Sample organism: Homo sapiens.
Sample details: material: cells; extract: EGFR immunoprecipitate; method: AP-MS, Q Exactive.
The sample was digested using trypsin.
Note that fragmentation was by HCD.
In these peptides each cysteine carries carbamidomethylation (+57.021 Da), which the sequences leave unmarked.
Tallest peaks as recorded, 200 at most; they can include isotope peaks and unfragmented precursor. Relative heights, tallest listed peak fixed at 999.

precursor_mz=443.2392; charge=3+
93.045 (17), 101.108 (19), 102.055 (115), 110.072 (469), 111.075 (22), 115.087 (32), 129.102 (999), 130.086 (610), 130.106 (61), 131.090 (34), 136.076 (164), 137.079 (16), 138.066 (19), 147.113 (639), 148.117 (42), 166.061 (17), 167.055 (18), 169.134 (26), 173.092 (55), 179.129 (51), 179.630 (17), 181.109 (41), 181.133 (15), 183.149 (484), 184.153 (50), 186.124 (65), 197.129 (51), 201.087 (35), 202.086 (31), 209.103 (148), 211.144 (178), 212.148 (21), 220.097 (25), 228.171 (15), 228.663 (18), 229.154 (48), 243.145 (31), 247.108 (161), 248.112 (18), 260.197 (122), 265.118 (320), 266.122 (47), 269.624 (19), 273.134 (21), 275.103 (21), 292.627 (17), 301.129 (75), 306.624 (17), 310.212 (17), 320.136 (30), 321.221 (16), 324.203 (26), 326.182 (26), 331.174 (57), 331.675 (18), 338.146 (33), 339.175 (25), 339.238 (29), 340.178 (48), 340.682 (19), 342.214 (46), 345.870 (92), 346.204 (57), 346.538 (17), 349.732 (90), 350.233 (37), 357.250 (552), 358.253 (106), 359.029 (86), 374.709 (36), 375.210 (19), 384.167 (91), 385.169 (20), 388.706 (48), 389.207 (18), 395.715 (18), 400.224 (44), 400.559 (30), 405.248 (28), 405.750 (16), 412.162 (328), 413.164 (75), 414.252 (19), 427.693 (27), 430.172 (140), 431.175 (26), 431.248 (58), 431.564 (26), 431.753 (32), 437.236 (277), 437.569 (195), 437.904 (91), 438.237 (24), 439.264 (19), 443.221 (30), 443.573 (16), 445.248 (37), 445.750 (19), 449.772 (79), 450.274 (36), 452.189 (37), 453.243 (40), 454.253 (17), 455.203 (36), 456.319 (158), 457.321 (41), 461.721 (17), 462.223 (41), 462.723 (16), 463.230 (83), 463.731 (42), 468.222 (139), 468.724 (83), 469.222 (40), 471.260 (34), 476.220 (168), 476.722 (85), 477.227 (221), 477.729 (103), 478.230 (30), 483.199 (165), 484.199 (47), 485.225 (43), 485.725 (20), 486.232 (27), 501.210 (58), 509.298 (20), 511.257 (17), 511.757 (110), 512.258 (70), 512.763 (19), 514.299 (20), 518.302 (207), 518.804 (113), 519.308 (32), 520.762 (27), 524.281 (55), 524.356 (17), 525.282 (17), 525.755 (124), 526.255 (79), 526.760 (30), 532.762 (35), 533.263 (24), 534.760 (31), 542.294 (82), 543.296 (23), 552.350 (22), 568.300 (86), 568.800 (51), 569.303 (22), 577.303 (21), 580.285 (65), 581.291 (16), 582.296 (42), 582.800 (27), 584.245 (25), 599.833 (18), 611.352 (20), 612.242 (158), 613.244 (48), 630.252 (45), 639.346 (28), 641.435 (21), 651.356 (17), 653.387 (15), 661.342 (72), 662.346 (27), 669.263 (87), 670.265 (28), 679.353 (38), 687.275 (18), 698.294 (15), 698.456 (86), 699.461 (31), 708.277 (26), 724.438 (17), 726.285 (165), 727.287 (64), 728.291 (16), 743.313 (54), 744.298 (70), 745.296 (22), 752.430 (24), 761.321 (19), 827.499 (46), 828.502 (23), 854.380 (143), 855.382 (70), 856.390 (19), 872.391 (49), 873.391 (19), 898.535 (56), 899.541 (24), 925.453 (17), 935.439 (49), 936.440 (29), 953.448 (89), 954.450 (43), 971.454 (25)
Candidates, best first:
- EYHAEGGKVPIK, probability 99%
PTMs: none; Theoretical neutral mass: 1326.6932 Da; Matched intensity: 75%; Bonds covered: 11 of 11; From protein: Epidermal growth factor receptor (EGFR, P00533); Protein positions: 868-879; Protein's organism: Homo sapiens
Identified fragments:
ion	m/z
immonium K	101.108
a1	102.055
immonium H	110.072
immonium H iso1	111.075
y1-18	129.102
y1-17	130.086
y1-18 iso1	130.106
y1-17 iso1	131.090
immonium Y	136.076
immonium Y iso1	137.079
y1	147.113
y1 iso1	148.117
VP-28 internal	169.134
AE-28 internal	173.092
y3^2	179.129
y3^2 iso1	179.630
HA-28 internal	181.109
PI-28 internal	183.149
PI-28 internal iso1	184.153
GK internal	186.124
VP internal	197.129
AE internal	201.087
HA internal	209.103
PI internal	211.144
PI internal iso1	212.148
KV internal	228.171
y4^2	228.663
GGK internal	243.145
y2	260.197
a2	265.118
a2 iso1	266.122
YH-28 internal	273.134
b2-18	275.103
YH internal	301.129
b5-18^2	306.624
VPI internal	310.212
HAE-18 internal	320.136
y6^2	321.221
HAE internal	338.146
y3-18	339.238
GGKV internal	342.214
y10^3	345.870
y10^3 iso1	346.204
y10^3 iso2	346.538
y7^2	349.732
y7^2 iso1	350.233
y3	357.250
y3 iso1	358.253
y11^3	400.224
y11^3 iso1	400.559
y8-18^2	405.248
y8-18^2 iso1	405.750
b3-18	412.162
b3-18 iso1	413.164
y8^2	414.252
b8-18^2	427.693
b3	430.172
b3 iso1	431.175
prec-18^3	437.236
prec-18^3 iso1	437.569
prec-18^3 iso2	437.904
prec-18^3 iso3	438.237
y9^2	449.772
y9^2 iso1	450.274
y4	456.319
y4 iso1	457.321
b9-18^2	477.227
b9-18^2 iso1	477.729
b9-18^2 iso2	478.230
b4-18	483.199
b4-18 iso1	484.199
b4	501.210
y10-18^2	509.298
y10^2	518.302
y10^2 iso1	518.804
y10^2 iso2	519.308
b10-18^2	525.755
b10-18^2 iso1	526.255
b10-18^2 iso2	526.760
b10^2	534.760
b11-18^2	582.296
b11-18^2 iso1	582.800
y11^2	599.833
b5-18	612.242
b5-18 iso1	613.244
b5	630.252
y6	641.435
b6-18	669.263
b6-18 iso1	670.265
b6	687.275
y7	698.456
y7 iso1	699.461
b7-18	726.285
b7-18 iso1	727.287
b7-18 iso2	728.291
b7	744.298
b7 iso1	745.296
y8	827.499
y8 iso1	828.502
b8-18	854.380
b8-18 iso1	855.382
b8-18 iso2	856.390
b8	872.391
b8 iso1	873.391
y9	898.535
y9 iso1	899.541
b9-18	953.448
b9-18 iso1	954.450
b9	971.454